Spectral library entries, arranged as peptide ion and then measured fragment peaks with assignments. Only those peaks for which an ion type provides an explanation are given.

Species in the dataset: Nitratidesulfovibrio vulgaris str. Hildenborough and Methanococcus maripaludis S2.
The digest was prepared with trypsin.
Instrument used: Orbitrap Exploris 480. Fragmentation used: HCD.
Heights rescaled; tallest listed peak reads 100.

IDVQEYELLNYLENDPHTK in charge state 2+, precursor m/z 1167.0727
m/z 101.0713, Int. 5 imm(Q)
m/z 129.1024, Int. 8 y1-H2O
m/z 136.0758, Int. 7 imm(Y)
m/z 228.1349, Int. 15 internal-VQ
m/z 229.1180, Int. 14 b2
m/z 235.1190, Int. 14 internal-PH
m/z 248.1606, Int. 5 y2
m/z 258.1087, Int. 15 internal-QE
m/z 293.1139, Int. 6 internal-EY
m/z 328.1870, Int. 12 b3
m/z 343.1621, Int. 13 internal-DVQ
m/z 357.1776, Int. 13 internal-VQE
m/z 385.2226, Int. 7 y3
m/z 404.1481, Int. 5 internal-EYE-H2O
m/z 406.1970, Int. 6 internal-YEL
m/z 421.1711, Int. 7 internal-QEY
m/z 422.1584, Int. 5 internal-EYE
m/z 456.2461, Int. 14 b4
m/z 464.2631, Int. 13 y4-H2O
m/z 472.2050, Int. 15 internal-DVQE
m/z 482.2730, Int. 100 y4
m/z 535.2379, Int. 4 internal-EYEL
m/z 550.2148, Int. 8 internal-QEYE
m/z 585.2884, Int. 25 b5
m/z 597.2946, Int. 9 y5
m/z 711.3452, Int. 17 y6
m/z 748.3530, Int. 10 b6
m/z 822.3760, Int. 5 y7-H2O
m/z 840.3862, Int. 24 y7
m/z 859.3860, Int. 5 b7-H2O
m/z 877.3968, Int. 29 b7
m/z 953.4707, Int. 28 y8
m/z 990.4835, Int. 22 b8
m/z 1103.5695, Int. 6 b9
m/z 1116.5376, Int. 27 y9
m/z 1213.5592, Int. 11 y10-NH3
m/z 1230.5776, Int. 54 y10
m/z 1326.6321, Int. 5 y11-NH3
m/z 1343.6652, Int. 37 y11
m/z 1439.7373, Int. 5 y12-NH3
m/z 1456.7491, Int. 22 y12
m/z 1568.7607, Int. 4 y13-NH3
m/z 1585.7909, Int. 16 y13
m/z 1748.8745, Int. 10 y14
m/z 1877.8862, Int. 4 y15
Confidence: 0.99

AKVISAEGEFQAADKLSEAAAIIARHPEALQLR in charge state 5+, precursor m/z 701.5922
m/z 102.0555, Int. 16 imm(E)
m/z 120.0813, Int. 58 imm(F)
m/z 131.0818, Int. 11 internal-SA-CO
m/z 159.0772, Int. 12 internal-SA
m/z 173.1289, Int. 13 internal-IS-CO
m/z 185.1655, Int. 42 internal-VI-CO
m/z 200.1402, Int. 63 b2
m/z 201.1237, Int. 17 internal-IS
m/z 213.1611, Int. 18 internal-VI
m/z 256.1661, Int. 14 internal-AAI
m/z 281.1984, Int. 16 b3-H2O
m/z 299.2093, Int. 35 b3
m/z 369.2510, Int. 17 internal-AAII
m/z 412.2944, Int. 24 b4
m/z 413.7447, Int. 57 y7^2
m/z 472.9550, Int. 16 y12^3
m/z 496.6324, Int. 16 y13^3
m/z 520.3131, Int. 11 y14^3
m/z 595.8472, Int. 36 y10^2
m/z 600.3899, Int. 18 y5
m/z 652.3868, Int. 100 y11^2
m/z 696.4200, Int. 12 y19^3
m/z 708.9294, Int. 68 y12^2
m/z 744.4471, Int. 67 y13^2
m/z 758.4319, Int. 34 y21^3
m/z 779.9678, Int. 38 y14^2
m/z 782.1135, Int. 61 y22^3
m/z 815.4874, Int. 23 y15^2
m/z 873.8166, Int. 36 y24^3
m/z 880.0025, Int. 15 y16^2
m/z 885.4700, Int. 30 b9
m/z 893.4866, Int. 13 b26^3
m/z 923.5239, Int. 39 y17^2
m/z 935.8462, Int. 45 y26^3
m/z 937.9769, Int. 14 b18^2
m/z 973.5115, Int. 25 b19^2
m/z 978.8555, Int. 24 y27^3
m/z 1009.0201, Int. 12 b20^2
m/z 1031.5524, Int. 84 y29^3
m/z 1101.6123, Int. 13 y20^2
m/z 1102.6046, Int. 20 y9-NH3
Confidence: 0.99

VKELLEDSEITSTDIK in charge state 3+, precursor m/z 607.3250
m/z 102.0553, Int. 15 imm(E)
m/z 129.1024, Int. 43 y1-H2O
m/z 147.1130, Int. 12 y1
m/z 211.1441, Int. 9 b2-NH3
m/z 228.1720, Int. 6 b2
m/z 260.1974, Int. 23 y2
m/z 375.2269, Int. 6 y3
m/z 405.1609, Int. 13 internal-TSTD
m/z 470.2974, Int. 5 b4
m/z 476.2722, Int. 10 y4
m/z 563.3048, Int. 34 y5
m/z 583.3843, Int. 10 b5
m/z 664.3526, Int. 100 y6
m/z 712.4265, Int. 8 b6
m/z 777.4363, Int. 41 y7
m/z 827.4476, Int. 10 b7
m/z 896.4709, Int. 9 b8-H2O
m/z 906.4835, Int. 8 y8
m/z 914.4842, Int. 9 b8
m/z 993.5111, Int. 5 y9
m/z 1025.5114, Int. 8 b9-H2O
m/z 1043.5267, Int. 34 b9
Confidence: 0.99

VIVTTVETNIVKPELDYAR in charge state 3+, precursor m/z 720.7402
m/z 136.0763, Int. 5 imm(Y)
m/z 173.1292, Int. 9 internal-VT-CO
m/z 175.1208, Int. 8 y1
m/z 185.1656, Int. 100 a2
m/z 201.1244, Int. 11 internal-VT
m/z 213.1607, Int. 74 b2
m/z 312.2289, Int. 9 b3
m/z 329.1826, Int. 5 internal-TNI
m/z 409.2216, Int. 18 y3
m/z 431.2138, Int. 5 internal-TTVE
m/z 637.3308, Int. 6 y5
m/z 709.8916, Int. 13 y12^2
m/z 765.4030, Int. 5 y13-H2O^2
m/z 774.4100, Int. 20 y13^2
m/z 823.9462, Int. 21 y14^2
m/z 863.4300, Int. 66 y7
m/z 874.4725, Int. 27 y15^2
m/z 924.9939, Int. 53 y16^2
m/z 965.5195, Int. 6 y17-H2O^2
m/z 974.5287, Int. 59 y17^2
m/z 991.5248, Int. 34 y8
m/z 1090.5927, Int. 35 y9
m/z 1203.6768, Int. 8 y10
m/z 1317.7302, Int. 7 y11
m/z 1418.7697, Int. 9 y12
m/z 1547.8275, Int. 6 y13
Confidence: 0.99